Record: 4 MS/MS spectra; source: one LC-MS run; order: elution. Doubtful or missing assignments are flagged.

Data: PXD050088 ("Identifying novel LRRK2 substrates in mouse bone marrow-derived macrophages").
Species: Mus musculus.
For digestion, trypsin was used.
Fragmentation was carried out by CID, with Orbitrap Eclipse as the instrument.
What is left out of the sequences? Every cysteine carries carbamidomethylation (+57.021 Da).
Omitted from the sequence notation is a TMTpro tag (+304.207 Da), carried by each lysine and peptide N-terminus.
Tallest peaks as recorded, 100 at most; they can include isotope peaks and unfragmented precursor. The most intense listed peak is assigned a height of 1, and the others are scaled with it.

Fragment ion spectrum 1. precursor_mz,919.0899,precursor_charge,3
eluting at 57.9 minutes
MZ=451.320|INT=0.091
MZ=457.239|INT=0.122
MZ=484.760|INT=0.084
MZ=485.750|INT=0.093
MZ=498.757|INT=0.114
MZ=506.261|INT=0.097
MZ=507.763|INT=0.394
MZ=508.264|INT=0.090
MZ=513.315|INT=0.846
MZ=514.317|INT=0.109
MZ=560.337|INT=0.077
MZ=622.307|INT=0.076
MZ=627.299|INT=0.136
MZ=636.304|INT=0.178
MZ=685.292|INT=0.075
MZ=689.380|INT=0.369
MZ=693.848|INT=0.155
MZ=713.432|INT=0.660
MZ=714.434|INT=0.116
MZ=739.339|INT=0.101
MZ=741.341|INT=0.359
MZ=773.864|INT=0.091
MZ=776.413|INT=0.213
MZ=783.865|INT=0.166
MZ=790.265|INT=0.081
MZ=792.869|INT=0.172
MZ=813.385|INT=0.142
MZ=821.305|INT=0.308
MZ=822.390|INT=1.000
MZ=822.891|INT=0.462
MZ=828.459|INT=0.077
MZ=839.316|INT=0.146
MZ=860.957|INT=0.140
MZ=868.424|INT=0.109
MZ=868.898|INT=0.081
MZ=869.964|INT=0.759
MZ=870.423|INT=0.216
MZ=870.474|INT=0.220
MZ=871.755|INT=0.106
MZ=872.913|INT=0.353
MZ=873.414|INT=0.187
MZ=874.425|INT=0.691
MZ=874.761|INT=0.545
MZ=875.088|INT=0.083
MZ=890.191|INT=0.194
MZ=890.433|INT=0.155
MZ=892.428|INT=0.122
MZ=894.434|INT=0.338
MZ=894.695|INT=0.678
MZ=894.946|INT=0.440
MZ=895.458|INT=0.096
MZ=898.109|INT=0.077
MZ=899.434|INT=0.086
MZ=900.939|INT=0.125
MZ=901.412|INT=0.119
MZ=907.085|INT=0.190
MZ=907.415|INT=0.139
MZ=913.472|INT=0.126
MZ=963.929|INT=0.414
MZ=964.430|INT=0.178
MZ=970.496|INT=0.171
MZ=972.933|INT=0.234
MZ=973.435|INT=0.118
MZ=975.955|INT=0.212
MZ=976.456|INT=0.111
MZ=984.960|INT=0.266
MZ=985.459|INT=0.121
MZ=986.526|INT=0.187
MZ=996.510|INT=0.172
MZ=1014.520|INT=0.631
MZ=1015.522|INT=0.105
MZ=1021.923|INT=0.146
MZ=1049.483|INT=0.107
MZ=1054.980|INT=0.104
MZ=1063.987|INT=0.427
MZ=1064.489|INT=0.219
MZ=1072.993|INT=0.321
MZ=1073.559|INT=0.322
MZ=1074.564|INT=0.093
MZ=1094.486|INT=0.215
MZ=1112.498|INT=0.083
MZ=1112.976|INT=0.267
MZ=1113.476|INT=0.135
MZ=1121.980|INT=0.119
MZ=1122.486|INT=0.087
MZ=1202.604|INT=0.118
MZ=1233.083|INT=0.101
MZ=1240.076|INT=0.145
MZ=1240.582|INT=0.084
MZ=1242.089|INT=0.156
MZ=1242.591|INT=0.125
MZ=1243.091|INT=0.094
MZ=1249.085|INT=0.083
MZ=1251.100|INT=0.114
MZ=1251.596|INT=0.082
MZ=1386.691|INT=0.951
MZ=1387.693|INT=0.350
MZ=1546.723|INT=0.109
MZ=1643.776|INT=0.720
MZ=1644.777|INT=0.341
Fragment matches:
513.315,y4
713.432,y6 +TV
828.459,y7 +D
986.526,y9 +TG
1073.559,y10 +S
1202.604,y11 +E
1386.691,y13 +PS
693.848,y13++
1546.723,y14 +C
773.864,y14++
1643.776,y15 +P
822.390,y15++
872.913,y16++ +T
984.960,y18++ +SH
1049.483,y19++ +E
1112.498,b7
685.292,b9++ +PC
1021.923,b16++
1121.980,b18++ +TV
484.760,y9-H2O++
813.385,y15-H2O++
975.955,y18-H2O++
560.337,b3-H3PO4
689.380,b4-H3PO4
776.413,b5-H3PO4
913.472,b6-H3PO4
457.239,b6-H3PO4++
1014.520,b7-H3PO4
1094.486,b7-H2O
507.763,b7-H3PO4++
636.304,b9-H3PO4++
792.869,b12-H3PO4++
972.933,b16-H3PO4++
1072.993,b18-H3PO4++
1112.976,b18-H2O++
1242.089,b21-H3PO4++
508.264,b7-H3PO4++ 13C
514.317,y4 13C
714.434,y6 13C
822.891,y15++ 13C
873.414,y16++ 13C
973.435,b16-H3PO4++ 13C
976.456,y18-H2O++ 13C
985.459,y18++ 13C
1015.522,b7-H3PO4 13C
1074.564,y10 13C
1113.476,b18-H2O++ 13C
1122.486,b18++ 13C
1242.591,b21-H3PO4++ 13C
1243.091,b21-H3PO4++ 13C2
1387.693,y13 13C
1644.777,y15 13C
Interpretation: S(ph)VSESHTPCPSESTGDTVPLQR (0.60); SVS(ph)ESHTPCPSESTGDTVPLQR (0.35)
The site of the modification is ambiguous.
Source protein: TBC1 domain family member 22A (Tbc1d22a, Q8R5A6)

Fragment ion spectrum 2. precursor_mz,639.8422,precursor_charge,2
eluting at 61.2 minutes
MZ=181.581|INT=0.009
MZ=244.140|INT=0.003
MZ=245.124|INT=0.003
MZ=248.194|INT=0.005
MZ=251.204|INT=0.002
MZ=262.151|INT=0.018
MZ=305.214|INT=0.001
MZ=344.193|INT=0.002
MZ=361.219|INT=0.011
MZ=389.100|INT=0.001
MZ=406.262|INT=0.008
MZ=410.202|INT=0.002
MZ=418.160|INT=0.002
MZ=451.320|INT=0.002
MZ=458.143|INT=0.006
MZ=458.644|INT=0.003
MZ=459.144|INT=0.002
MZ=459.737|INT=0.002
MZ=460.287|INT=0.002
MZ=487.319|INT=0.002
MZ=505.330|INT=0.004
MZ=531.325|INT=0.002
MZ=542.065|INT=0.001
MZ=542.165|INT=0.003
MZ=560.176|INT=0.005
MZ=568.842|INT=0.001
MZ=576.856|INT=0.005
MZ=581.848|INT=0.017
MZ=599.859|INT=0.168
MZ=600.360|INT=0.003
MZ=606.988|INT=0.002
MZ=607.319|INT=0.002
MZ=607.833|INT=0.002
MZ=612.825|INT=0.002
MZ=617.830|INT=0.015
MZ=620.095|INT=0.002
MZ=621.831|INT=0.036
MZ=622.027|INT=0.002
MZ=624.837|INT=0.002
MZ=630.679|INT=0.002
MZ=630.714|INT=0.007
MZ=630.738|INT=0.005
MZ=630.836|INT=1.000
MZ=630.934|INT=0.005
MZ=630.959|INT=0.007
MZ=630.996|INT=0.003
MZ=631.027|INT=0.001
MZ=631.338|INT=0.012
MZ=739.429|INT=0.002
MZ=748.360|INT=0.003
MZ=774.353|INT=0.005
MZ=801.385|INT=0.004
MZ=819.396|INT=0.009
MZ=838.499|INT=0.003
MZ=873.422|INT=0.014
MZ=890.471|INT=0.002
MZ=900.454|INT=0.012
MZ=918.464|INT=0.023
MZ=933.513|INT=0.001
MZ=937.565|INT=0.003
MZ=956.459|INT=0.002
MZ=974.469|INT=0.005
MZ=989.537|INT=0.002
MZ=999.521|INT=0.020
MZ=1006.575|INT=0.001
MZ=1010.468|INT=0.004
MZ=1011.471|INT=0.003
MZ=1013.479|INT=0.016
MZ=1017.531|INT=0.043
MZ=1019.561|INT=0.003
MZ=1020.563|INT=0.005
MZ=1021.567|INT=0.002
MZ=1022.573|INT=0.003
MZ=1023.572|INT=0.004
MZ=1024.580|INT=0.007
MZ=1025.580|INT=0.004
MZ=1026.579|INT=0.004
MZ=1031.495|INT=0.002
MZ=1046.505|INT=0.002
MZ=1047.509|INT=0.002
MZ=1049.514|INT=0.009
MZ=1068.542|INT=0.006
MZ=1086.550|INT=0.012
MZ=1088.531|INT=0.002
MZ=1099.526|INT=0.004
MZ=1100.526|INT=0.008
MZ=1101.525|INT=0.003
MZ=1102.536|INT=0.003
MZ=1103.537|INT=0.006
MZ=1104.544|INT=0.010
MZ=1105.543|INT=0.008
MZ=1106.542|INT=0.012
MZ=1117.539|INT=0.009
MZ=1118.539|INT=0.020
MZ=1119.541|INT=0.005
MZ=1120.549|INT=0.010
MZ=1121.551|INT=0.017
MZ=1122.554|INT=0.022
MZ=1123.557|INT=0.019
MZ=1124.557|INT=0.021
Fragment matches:
262.151,y2 +SR
361.219,y3 +V
460.287,y4 +V
531.325,y5 +A
774.353,y6 +Y(ph)
873.422,y7 +V
406.262,b1 +T
505.330,b2 +V
748.360,b3 +Y(ph)
819.396,b4 +A
918.464,b5 +V
1017.531,b6 +V
244.140,y2-H2O
245.124,y2-NH3
344.193,y3-NH3
487.319,b2-H2O
801.385,b4-H2O
900.454,b5-H2O
999.521,b6-H2O
1086.550,b7-H2O
890.471,a5
989.537,a6
630.836,p-H2O++
305.214,cleaved tag
Interpretation: TVY(ph)AVVSR (0.90)
Elemental formula: C48[13C]7H93N12[15N]2O18P
Intensity explained: 66%
Source protein: SLAM family member 5 (Cd84, Q18PI6)

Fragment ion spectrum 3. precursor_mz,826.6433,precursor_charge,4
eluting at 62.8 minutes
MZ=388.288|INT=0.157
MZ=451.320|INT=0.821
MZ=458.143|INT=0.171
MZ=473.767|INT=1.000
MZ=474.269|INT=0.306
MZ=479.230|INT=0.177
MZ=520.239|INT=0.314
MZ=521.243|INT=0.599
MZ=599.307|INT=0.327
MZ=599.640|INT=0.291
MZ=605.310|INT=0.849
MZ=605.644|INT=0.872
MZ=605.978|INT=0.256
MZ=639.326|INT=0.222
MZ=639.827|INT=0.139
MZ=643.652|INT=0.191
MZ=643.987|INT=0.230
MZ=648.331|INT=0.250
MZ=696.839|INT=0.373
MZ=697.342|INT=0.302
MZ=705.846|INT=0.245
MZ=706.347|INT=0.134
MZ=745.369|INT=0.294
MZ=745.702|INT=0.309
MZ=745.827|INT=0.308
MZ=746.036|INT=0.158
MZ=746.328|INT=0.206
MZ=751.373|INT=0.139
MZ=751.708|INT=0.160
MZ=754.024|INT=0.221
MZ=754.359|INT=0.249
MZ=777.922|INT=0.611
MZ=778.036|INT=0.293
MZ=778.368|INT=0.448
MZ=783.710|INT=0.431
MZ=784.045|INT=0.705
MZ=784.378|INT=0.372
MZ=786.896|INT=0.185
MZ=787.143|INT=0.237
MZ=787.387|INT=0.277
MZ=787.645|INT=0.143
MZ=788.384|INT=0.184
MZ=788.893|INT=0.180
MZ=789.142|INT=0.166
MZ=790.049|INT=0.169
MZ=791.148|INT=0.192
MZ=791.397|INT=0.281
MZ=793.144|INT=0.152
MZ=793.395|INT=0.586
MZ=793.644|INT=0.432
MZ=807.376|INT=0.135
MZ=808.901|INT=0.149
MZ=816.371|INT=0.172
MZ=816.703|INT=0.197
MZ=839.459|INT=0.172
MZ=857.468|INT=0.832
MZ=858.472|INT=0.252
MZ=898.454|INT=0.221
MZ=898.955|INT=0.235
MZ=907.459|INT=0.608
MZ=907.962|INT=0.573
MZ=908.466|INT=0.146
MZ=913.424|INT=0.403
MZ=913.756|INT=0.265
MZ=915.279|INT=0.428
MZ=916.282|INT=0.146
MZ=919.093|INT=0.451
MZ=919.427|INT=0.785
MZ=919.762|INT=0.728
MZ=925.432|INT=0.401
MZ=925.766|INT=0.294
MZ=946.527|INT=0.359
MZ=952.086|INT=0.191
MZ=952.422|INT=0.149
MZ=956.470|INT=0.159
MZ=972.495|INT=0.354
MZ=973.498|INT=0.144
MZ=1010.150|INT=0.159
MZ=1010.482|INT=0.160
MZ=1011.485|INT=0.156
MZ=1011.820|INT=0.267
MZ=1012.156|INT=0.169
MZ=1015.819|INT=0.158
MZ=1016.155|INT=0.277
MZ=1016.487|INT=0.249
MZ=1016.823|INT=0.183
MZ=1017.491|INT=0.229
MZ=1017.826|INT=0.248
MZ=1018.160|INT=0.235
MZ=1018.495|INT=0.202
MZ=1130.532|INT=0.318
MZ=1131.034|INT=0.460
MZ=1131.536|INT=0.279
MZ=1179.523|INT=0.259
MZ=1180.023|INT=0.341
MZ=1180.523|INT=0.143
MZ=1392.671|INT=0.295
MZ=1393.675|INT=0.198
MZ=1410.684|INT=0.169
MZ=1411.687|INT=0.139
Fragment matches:
451.320,y1 +K
857.468,y5
972.495,y6 +D
907.459,y13++
605.310,y13+++
643.652,y14+++ +D
1179.523,y17++ +S(ph)FD
946.527,b6
473.767,b6++
745.827,b10++
816.371,b18+++
839.459,y5-H2O
898.454,y13-H2O++
956.470,y14-NH3++
1130.532,y17-H3PO4++
639.326,b9-H3PO4++
1392.671,b10-H3PO4
696.839,b10-H3PO4++
697.342,internal-PRRGDD
474.269,b6++ 13C
605.644,y13+++ 13C
605.978,y13+++ 13C2
639.827,b9-H3PO4++ 13C
643.987,y14+++ 13C
746.328,b10++ 13C
816.703,b18+++ 13C
858.472,y5 13C
898.955,y13-H2O++ 13C
907.962,y13++ 13C
908.466,y13++ 13C2
973.498,y6 13C
1131.034,y17-H3PO4++ 13C
1131.536,y17-H3PO4++ 13C2
1180.023,y17++ 13C
1180.523,y17++ 13C2
1393.675,b10-H3PO4 13C
Interpretation: ARPTTDS(ph)FDDYPPRRGDDSFGDK (0.85)
Elemental formula: C127[13C]14H214N35[15N]4O50P
Intensity explained: 42%
Source protein: Eukaryotic translation initiation factor 4B (Eif4b, Q8BGD9)

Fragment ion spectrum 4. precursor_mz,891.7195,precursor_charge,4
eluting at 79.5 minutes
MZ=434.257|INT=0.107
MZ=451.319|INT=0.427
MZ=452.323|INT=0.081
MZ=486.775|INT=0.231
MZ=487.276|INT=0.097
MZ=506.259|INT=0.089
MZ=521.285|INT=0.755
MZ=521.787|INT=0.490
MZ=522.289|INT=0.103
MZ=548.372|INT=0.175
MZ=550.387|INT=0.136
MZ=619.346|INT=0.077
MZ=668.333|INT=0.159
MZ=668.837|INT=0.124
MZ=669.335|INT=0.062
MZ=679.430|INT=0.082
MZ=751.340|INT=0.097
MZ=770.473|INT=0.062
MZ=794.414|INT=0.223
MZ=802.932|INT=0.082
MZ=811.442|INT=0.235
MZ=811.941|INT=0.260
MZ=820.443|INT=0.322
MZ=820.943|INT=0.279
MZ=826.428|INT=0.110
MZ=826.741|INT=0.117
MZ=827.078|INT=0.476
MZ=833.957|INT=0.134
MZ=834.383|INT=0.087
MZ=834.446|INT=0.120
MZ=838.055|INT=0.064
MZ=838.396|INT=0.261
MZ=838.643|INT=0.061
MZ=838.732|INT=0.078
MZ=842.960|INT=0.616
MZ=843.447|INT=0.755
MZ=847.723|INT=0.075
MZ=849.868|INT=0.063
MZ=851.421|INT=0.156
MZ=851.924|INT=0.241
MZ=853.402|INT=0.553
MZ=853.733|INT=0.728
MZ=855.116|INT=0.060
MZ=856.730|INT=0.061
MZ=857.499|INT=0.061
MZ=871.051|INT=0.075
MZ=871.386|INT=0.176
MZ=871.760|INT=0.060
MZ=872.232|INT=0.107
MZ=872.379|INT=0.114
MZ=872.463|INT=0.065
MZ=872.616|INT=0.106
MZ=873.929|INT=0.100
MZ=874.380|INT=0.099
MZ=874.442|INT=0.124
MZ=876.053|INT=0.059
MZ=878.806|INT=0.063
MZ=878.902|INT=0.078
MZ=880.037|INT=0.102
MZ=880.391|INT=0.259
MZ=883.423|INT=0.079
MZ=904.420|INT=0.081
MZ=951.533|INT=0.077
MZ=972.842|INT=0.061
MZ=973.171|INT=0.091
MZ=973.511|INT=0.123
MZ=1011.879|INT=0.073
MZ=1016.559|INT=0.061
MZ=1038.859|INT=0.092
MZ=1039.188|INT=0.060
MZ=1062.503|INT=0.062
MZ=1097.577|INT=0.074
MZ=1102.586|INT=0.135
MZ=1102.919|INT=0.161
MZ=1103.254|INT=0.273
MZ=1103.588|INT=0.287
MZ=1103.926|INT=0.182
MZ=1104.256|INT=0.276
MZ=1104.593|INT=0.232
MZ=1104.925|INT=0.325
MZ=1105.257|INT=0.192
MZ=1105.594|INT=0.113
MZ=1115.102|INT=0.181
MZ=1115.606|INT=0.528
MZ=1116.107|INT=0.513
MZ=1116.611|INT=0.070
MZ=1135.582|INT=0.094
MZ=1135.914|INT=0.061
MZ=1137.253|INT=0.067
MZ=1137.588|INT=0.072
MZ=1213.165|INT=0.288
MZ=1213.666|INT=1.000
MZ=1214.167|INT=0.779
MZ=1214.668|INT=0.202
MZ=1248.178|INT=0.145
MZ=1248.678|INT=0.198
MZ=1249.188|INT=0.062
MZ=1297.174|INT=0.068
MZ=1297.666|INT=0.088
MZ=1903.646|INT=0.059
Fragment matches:
451.319,y1 +K
550.387,y2 +V
679.430,y3 +E
951.533,y13++
1115.102,y16++ +PTE
1213.165,y18++ +PV
434.257,b1 +E
486.775,b6++
668.333,b9++ +S(ph)PV
521.285,b7-H3PO4++
619.346,b9-H3PO4++
452.323,y1 13C
487.276,b6++ 13C
521.787,b7-H3PO4++ 13C
522.289,b7-H3PO4++ 13C2
668.837,b9++ 13C
669.335,b9++ 13C2
Interpretation: EPVRADS(ph)PVPTEQLPRTELEQQEVK (0.90)
Elemental formula: C139[13C]14H254N37[15N]4O53P
Intensity explained: 18%
Source protein: Mediator of RNA polymerase II transcription subunit 26 (Med26, Q7TN02)